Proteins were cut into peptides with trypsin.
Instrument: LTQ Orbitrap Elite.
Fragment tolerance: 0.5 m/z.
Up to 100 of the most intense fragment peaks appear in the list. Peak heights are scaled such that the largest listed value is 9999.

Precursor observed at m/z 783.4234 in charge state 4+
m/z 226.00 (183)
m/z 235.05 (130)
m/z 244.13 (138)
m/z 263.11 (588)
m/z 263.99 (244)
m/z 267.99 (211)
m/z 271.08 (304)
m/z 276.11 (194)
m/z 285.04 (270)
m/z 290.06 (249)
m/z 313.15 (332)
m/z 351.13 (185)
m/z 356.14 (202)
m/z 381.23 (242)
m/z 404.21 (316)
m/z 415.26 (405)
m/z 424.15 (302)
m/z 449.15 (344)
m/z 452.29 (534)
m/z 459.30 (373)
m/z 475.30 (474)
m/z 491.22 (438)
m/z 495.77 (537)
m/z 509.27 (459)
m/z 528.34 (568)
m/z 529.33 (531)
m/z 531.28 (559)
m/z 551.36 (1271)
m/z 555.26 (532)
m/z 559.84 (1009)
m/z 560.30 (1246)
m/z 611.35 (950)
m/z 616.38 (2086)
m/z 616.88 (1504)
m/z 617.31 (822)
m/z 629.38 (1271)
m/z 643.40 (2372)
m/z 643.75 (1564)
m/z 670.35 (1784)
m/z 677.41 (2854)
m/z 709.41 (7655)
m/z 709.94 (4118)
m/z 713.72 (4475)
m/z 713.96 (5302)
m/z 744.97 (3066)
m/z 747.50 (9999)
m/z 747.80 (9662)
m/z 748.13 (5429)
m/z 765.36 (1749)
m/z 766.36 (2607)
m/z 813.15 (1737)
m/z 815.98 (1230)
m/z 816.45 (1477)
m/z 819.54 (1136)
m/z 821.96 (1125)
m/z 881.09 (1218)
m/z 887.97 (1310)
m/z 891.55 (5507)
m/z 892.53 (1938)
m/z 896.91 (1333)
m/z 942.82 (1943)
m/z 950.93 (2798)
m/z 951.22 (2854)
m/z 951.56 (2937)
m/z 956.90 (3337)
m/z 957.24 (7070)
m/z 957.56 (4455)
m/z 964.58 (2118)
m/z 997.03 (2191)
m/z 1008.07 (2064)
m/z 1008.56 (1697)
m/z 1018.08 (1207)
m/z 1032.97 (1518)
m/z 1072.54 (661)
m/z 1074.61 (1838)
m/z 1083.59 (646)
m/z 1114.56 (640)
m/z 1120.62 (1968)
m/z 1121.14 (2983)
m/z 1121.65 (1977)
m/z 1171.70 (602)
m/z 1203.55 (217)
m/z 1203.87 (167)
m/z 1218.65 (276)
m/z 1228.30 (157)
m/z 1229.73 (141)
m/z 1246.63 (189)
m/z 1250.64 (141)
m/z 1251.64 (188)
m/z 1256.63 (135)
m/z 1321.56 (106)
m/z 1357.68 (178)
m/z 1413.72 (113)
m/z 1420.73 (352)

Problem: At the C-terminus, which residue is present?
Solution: Lysine, symbol K.

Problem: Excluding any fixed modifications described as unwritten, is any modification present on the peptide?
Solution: None to report.

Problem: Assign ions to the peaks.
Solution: 263.11 [b2], 313.15 [y3-H2O], 452.29 [y8(2+)], 495.77 [y9(2+)], 555.26 [y5-NH3], 559.84 [y10(2+)], 611.35 [y17(3+)], 616.38 [y11(2+)], 643.40 [y18(3+)], 677.41 [b6], 744.97 [y13(2+)], 747.50 [y21(3+)], 816.45 [y15(2+)], 821.96 [b16(2+)], 891.55 [b8], 892.53 [b8 M+1], 950.93 [b18(2+) or y27-H2O(3+)], 957.24 [y27(3+)], 964.58 [y18(2+)], 1008.07 [y19(2+)], 1114.56 [b21(2+)], 1120.62 [y21(2+)], 1203.55 [b11], 1218.65 [y23-H2O(2+)]

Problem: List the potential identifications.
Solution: YVPVAFLTPQSPAEAAAWLQSPHPLQALK
Posterior probability: 0.99
Other contenders: none close

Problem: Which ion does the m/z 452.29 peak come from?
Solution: You are looking at y8(2+) at m/z 452.29, which corresponds to the last 8 residues (PHPLQALK), charge 2+.

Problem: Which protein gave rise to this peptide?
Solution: Disulfide isomerase (BAE30_01305, A0A1E7Z2H4), residues 100 to 128; number of other genes with the same peptide: 1.

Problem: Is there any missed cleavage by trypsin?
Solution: Zero missed sites.